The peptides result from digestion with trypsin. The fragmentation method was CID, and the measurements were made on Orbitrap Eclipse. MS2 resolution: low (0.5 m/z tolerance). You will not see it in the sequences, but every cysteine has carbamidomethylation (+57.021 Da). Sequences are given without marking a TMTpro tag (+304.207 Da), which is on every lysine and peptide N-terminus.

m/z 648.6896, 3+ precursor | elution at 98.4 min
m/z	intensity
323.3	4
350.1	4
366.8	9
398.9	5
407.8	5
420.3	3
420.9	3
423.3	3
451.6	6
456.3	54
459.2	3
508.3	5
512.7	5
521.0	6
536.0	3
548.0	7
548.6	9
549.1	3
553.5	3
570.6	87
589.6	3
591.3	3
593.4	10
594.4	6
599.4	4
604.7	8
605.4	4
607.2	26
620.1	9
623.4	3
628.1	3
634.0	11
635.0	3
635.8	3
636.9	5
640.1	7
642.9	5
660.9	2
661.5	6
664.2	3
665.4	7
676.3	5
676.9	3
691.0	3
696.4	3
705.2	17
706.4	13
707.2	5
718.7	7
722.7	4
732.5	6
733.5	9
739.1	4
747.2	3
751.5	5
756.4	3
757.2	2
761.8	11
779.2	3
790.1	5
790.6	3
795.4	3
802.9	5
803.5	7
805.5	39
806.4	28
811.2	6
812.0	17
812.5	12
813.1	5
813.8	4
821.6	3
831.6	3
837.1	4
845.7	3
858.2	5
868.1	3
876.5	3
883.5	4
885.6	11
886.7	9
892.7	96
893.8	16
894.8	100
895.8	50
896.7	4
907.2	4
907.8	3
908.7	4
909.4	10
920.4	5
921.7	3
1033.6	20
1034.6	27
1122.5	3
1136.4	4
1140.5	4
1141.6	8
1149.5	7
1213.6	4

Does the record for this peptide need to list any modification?
No, nothing to report.

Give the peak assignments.
  423.3 y3
  456.3 b5++
  570.6 b7++
  593.4 y5
  620.1 b8++
  705.2 b10++
  761.8 b11++
  805.5 y7
  812.0 b12++
  885.6 b13++
  1033.6 y9

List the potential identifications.
YGRDDLDVIGLTFR, probability 0.99

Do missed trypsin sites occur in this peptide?
Number missed: 1, directly after R3.

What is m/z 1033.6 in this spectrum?
For m/z 1033.6, the assignment is y9: the last 9 residues (LDVIGLTFR), charge 1+.